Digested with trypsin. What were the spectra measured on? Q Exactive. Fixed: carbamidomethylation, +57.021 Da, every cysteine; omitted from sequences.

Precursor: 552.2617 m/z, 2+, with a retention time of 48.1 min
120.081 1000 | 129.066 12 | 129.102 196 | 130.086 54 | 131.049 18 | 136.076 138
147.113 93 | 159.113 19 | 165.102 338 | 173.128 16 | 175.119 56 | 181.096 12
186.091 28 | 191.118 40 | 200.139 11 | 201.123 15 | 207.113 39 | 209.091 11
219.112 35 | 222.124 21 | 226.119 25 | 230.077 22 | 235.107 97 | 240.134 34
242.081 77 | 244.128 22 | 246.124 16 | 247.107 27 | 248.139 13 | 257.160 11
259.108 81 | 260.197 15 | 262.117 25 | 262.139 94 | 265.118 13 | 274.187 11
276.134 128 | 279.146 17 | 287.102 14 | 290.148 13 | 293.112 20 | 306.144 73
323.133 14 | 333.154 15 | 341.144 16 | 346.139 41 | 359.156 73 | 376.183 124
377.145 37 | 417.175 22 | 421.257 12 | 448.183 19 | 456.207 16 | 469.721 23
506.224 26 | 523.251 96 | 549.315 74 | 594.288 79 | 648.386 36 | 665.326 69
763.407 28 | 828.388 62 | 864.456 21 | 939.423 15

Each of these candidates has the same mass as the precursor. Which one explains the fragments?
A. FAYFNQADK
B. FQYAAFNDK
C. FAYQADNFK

FQYAAFNDK (B). Per candidate, the matched b and y ions number 3 for A, 8 for B and 4 for C.

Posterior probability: 99%
What each peak is:
mz,ion
120.081,immonium F
129.102,y1-18
136.076,immonium Y
276.134,b2
376.183,y3
235.107,internal-YA
523.251,y4
262.139,y2
147.113,y1
259.108,b2-17
594.288,y5
306.144,internal-YAA
359.156,y3-17
665.326,y6
828.388,y7
130.086,y1-17
191.118,internal-AF-28
207.113,internal-YA-28
377.145,internal-FND
219.112,internal-AF
506.224,y4-17
262.117,internal-FN
469.721,y8-18^2+
244.128,y2-18
230.077,internal-ND
448.183,internal-AFND
333.154,internal-AFN
939.423,y8-17
248.139,a2
290.148,internal-AAF